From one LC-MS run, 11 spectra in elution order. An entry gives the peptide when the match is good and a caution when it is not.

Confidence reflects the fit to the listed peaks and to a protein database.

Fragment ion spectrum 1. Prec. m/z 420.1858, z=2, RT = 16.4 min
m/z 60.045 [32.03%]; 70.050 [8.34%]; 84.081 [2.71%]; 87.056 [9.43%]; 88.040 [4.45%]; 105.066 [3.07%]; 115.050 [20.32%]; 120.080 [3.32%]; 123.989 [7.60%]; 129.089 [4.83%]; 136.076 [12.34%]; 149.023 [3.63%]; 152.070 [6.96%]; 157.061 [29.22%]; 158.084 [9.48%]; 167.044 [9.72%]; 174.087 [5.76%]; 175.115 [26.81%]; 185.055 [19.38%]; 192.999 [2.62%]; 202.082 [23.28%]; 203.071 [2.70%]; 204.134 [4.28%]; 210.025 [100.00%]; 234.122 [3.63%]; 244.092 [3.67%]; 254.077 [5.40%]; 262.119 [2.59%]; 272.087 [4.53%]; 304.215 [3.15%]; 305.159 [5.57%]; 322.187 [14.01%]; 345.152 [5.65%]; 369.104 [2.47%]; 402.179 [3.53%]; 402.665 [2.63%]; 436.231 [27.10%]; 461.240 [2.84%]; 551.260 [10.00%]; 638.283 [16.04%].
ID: SNSDNFR
Probability correct: 0.99
Peak identities: a1 60.045 | immonium N 87.056 | immonium D 88.040 | immonium F 120.080 | a2 174.087 | b2-NH3 185.055 | b2 202.082 | b3-NH3 272.087 | y2-NH3 305.159 | y2 322.187 | y3 436.231 | y4 551.260 | y5 638.283

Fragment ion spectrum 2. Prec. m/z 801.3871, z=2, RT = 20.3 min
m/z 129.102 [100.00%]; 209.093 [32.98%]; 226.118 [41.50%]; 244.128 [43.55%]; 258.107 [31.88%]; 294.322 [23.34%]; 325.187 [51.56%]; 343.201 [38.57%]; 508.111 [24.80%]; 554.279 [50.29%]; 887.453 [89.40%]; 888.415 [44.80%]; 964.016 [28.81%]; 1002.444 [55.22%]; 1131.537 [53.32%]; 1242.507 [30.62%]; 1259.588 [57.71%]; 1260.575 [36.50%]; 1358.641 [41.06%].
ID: DKVQEDGLYHQNR
Probability correct: 0.90
Peak identities: b2-H2O 226.118 | b2 244.128 | b3-H2O 325.187 | b3 343.201 | y4 554.279 | y7 887.453 | y9 1131.537 | y10 1259.588 | y11 1358.641

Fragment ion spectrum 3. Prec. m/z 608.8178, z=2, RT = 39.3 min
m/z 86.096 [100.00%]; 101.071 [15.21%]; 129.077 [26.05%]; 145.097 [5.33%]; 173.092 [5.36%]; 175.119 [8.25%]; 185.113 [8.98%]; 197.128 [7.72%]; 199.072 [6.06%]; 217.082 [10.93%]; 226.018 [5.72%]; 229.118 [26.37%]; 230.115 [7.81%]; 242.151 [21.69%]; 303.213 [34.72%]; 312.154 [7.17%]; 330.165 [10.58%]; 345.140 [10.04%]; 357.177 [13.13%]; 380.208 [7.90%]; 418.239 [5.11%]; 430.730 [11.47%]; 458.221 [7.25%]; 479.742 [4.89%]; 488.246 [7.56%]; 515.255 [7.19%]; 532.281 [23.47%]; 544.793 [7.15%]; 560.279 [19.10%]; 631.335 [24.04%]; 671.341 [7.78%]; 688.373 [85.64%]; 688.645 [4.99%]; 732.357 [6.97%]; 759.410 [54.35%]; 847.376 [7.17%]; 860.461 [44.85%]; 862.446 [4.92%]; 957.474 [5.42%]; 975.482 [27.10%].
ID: GALDTAGVNDRK
Probability correct: 0.99
Peak identities: immonium L/I 86.096 | a2 101.071 | internal TA-CO 145.097 | internal TA 173.092 | internal DT-H2O 199.072 | internal DT 217.082 | internal LD 229.118 | internal TAG 230.115 | b3 242.151 | y2 303.213 | internal LDT-H2O 312.154 | internal LDT 330.165 | internal DTAG 345.140 | b4 357.177 | y7²⁺ 380.208 | y3 418.239 | y8²⁺ 430.730 | b5 458.221 | y9²⁺ 488.246 | y4-NH3 515.255 | y4 532.281 | y10²⁺ 544.793 | y6-NH3 671.341 | y6 688.373 | y7 759.410 | y8 860.461 | y9-H2O 957.474 | y9 975.482

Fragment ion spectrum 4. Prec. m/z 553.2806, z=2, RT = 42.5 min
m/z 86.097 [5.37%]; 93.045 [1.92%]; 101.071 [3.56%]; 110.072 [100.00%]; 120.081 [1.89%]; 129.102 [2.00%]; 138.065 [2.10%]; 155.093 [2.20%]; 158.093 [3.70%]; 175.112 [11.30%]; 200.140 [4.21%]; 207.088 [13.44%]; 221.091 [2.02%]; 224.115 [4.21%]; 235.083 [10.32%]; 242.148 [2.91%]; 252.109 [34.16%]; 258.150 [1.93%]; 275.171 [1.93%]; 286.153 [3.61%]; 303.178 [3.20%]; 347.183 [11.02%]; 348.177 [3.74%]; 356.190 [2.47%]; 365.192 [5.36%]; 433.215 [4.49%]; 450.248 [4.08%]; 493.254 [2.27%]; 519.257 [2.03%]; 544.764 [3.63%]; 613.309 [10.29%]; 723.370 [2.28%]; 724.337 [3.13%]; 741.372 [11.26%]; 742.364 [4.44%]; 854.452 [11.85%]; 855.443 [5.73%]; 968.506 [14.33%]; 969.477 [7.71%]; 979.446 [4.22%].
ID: HNIQYFGAR
Probability correct: 0.99
Peak identities: immonium L/I 86.097 | immonium Q 101.071 | immonium H 110.072 | immonium F 120.081 | y1-NH3 158.093 | a2 224.115 | b2-NH3 235.083 | internal IQ 242.148 | b2 252.109 | y3-NH3 286.153 | y3 303.178 | b3-H2O 347.183 | internal NIQ 356.190 | b3 365.192 | y4-NH3 433.215 | y4 450.248 | b4 493.254 | internal NIQY 519.257 | precursor-NH3²⁺ 544.764 | y5 613.309 | y6-NH3 724.337 | y6 741.372 | y7 854.452 | y8 968.506

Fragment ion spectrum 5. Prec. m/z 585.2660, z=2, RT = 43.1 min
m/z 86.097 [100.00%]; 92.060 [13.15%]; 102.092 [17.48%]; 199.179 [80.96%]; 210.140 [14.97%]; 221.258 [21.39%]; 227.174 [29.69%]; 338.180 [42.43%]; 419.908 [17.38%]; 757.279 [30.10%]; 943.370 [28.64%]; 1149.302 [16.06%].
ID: IIADSGC(cam)DYR
Probability correct: 0.90
Peak identities: immonium L/I 86.097 | a2 199.179 | b2 227.174 | y2 338.180 | y6 757.279 | y8 943.370

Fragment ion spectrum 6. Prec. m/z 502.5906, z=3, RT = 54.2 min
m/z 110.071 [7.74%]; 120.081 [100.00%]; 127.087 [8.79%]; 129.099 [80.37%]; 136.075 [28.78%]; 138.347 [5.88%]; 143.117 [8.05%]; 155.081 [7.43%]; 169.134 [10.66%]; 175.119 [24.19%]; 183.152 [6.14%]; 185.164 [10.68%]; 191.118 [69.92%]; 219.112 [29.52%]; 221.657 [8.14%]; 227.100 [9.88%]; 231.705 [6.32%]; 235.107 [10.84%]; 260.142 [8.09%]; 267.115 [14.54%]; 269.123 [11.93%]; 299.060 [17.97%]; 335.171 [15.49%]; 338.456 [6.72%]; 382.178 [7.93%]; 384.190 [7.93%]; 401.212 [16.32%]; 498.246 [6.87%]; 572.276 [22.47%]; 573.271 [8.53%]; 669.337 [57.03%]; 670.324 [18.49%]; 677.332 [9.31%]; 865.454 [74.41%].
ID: AFYMKPVPGNPER
Probability correct: 0.99
Peak identities: immonium F 120.081 | internal PG-CO 127.087 | immonium Y 136.075 | internal PG 155.081 | y1 175.119 | a2 191.118 | b2 219.112 | internal MK 260.142 | internal PGN 269.123 | y6²⁺ 335.171 | b3 382.178 | y3-NH3 384.190 | y3 401.212 | y5 572.276 | y6 669.337 | y8 865.454

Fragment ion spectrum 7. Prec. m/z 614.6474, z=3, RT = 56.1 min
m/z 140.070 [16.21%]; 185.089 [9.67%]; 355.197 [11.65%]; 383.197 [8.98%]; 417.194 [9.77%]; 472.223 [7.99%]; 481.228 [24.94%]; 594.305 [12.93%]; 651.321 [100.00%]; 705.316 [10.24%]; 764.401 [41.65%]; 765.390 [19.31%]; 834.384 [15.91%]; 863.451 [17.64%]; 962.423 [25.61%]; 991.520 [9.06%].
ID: QTGLQGHEQVIGGGTFGR
Probability correct: 0.60
Lower-ranked matches: anything else [0.40]
Peak identities: b4-NH3 383.197 | b8-H2O²⁺ 417.194 | b9-H2O²⁺ 481.228 | y6 594.305 | y7 651.321 | y8 764.401 | b8-NH3 834.384 | b9-NH3 962.423 | y10 991.520

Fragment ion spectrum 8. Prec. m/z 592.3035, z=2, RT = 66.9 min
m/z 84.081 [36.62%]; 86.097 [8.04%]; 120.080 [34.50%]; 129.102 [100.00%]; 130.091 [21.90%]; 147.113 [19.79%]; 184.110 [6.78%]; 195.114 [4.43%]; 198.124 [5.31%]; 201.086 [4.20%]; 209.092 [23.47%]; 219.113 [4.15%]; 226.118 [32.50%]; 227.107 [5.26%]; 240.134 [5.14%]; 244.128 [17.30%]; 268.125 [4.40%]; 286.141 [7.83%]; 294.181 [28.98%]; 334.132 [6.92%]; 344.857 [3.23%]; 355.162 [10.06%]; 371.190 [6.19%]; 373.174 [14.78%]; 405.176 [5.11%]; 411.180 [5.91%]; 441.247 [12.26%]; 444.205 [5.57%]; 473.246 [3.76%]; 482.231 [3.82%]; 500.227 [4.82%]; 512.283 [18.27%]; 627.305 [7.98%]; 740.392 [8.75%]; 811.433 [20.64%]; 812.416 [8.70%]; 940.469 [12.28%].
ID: DKEALDAFFK
Probability correct: 0.99
Peak identities: immonium K-NH3 84.081 | immonium L/I 86.097 | immonium F 120.080 | y1-H2O 129.102 | y1 147.113 | internal EA 201.086 | internal AF 219.113 | b2-H2O 226.118 | b2-NH3 227.107 | b2 244.128 | y2 294.181 | b3-H2O 355.162 | internal ALDA 371.190 | b3 373.174 | y3 441.247 | b4 444.205 | y4 512.283 | y5 627.305 | y6 740.392 | y7 811.433 | y8 940.469

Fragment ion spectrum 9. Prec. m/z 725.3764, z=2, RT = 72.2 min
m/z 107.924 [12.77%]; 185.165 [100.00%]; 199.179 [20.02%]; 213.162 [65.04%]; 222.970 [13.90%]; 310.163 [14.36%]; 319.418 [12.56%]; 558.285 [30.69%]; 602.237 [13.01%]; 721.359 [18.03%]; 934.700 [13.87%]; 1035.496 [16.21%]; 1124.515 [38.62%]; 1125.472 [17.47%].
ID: VLIGGGMTYTFYK
Probability correct: 0.90
Peak identities: a2 185.165 | b2 213.162 | y4 558.285 | y5 721.359 | y10 1124.515

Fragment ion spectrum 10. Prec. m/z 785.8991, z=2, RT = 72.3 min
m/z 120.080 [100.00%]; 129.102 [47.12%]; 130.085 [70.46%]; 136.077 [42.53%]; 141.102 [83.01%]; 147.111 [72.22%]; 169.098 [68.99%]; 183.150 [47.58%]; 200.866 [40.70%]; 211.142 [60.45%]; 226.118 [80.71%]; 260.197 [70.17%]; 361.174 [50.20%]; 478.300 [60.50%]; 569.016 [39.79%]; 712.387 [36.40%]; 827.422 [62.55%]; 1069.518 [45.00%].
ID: IPAGYNQDSFAFLK
Probability correct: 0.90
Peak identities: immonium F 120.080 | y1-H2O 129.102 | y1-NH3 130.085 | immonium Y 136.077 | y1 147.111 | a2 183.150 | b2 211.142 | internal PAG 226.118 | y2 260.197 | y4 478.300 | y6 712.387 | y7 827.422 | y9 1069.518

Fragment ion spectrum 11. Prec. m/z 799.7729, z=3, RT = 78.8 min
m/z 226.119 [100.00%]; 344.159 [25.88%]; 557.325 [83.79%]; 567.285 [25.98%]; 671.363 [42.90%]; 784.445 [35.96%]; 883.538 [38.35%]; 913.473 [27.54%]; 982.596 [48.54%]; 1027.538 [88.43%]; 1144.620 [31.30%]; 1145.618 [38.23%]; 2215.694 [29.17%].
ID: KGATELLEANPQYVVLNPLEAK
Probability correct: 0.90
Peak identities: internal PQ 226.119 | y5 557.325 | y6 671.363 | y7 784.445 | y8 883.538 | y9 982.596 | b10 1027.538

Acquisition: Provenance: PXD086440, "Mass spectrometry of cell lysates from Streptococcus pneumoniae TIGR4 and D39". The study covers Streptococcus pneumoniae TIGR4 and Streptococcus pneumoniae D39. Filtered lysates separated on Superdex 75 SEC; fractions 4-5 concentrated (10 kDa cutoff), run on 12% SDS-PAGE, Coomassie-stained bands excised and trypsin-digested; LC-MS/MS on Q Exactive HF. Experimental condition: strain: D39; genotype: wild type; material: cell lysate; extract: size-exclusion fractions 4-5, >10 kDa, SDS-PAGE band. The sample was digested using trypsin. Run on Q Exactive HF.